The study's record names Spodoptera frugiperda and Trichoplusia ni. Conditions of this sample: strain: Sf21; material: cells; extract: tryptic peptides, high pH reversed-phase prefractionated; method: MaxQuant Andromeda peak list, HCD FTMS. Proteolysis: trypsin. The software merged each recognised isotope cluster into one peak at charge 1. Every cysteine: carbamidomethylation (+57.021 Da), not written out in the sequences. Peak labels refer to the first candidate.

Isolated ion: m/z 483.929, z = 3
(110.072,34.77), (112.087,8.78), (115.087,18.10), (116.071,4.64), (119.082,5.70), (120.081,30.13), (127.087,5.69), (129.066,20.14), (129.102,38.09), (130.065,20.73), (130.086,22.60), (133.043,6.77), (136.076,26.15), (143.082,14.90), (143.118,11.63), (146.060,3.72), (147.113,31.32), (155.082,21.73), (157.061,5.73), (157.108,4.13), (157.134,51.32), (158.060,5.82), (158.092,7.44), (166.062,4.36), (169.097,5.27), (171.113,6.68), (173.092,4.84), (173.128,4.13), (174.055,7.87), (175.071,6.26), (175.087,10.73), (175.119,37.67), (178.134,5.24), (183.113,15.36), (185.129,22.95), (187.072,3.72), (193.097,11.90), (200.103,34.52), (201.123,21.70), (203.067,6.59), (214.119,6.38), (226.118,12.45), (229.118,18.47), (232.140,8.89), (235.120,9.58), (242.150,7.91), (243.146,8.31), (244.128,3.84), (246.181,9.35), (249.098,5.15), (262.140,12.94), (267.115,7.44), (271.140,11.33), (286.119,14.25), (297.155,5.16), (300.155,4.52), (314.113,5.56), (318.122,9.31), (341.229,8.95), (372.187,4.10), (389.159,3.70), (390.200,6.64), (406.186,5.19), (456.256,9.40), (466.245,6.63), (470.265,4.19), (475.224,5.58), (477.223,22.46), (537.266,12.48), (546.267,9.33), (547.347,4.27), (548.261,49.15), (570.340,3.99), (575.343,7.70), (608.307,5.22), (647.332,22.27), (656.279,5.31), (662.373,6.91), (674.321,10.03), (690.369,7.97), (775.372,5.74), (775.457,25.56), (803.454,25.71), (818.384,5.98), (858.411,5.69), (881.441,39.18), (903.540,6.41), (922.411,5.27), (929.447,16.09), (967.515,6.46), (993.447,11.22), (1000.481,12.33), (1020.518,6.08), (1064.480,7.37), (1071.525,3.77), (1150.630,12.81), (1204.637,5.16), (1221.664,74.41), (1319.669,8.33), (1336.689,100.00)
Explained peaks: 175.119 (y1+), 406.186 (y3+), 477.223 (y4+), 548.261 (y5+), 647.332 (y6+), 881.441 (y8+), 1150.630 (y10+), 1221.664 (y11+), 1336.689 (y12+), 229.118 (b2+), 300.155 (b3+), 803.454 (b7+), 157.108 (y1-H2O+), 158.092 (y1-NH3+), 318.122 (y2-NH3+), 389.159 (y3-NH3+), 1020.518 (y9-NH3+), 1204.637 (y11-NH3+), 1319.669 (y12-NH3+), 201.123 (a2+), 775.457 (a7+), 214.119 (int(AAA)), 242.150 (int(VAA)), 341.229 (int(ALR)), 456.256 (int(DALR)), 110.072 (imm. H), 112.087 (imm. R-NH3), 133.043 (imm. C(cam))
Shortlist:
1. LDALRPHVAAACR (secure, 99%)
Modifications: only the fixed ones; Bonds covered: 9 of 12; Taxon: Spodoptera frugiperda; Order not shown by the fragments: L4-R5, P6-H7, A11-C12